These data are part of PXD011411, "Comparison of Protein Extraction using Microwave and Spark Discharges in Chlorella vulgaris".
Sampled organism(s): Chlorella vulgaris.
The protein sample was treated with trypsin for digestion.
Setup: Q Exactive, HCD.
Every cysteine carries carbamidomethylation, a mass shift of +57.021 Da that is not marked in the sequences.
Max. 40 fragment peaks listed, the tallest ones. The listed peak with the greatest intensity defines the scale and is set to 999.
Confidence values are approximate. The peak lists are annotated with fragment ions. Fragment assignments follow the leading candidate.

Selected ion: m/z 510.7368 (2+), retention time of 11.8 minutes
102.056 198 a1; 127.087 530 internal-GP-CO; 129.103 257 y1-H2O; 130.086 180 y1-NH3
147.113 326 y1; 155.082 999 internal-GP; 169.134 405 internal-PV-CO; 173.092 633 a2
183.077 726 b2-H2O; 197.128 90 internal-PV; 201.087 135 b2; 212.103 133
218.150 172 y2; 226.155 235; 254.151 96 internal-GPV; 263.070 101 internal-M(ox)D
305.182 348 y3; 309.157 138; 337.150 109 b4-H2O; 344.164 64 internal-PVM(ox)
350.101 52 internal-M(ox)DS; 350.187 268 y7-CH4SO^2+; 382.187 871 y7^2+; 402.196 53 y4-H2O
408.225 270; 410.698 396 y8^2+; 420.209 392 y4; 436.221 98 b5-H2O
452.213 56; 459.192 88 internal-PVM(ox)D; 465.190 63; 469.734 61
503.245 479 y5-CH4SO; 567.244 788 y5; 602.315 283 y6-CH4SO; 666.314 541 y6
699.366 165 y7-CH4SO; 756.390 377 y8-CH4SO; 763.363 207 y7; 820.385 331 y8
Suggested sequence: EAGPVM(ox)DSAK
How sure: near certain, 99%
Modifications: oxidation on M6; Elemental formula: C41H69N11O17S; Monoisotopic mass: 1019.4594 Da; Explained intensity: 92%; Cleavages seen: 8 of 9; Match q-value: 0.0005; Protein: Uncharacterized protein (D9Q98_008985, A0A9D4TGZ0); Location: 626-635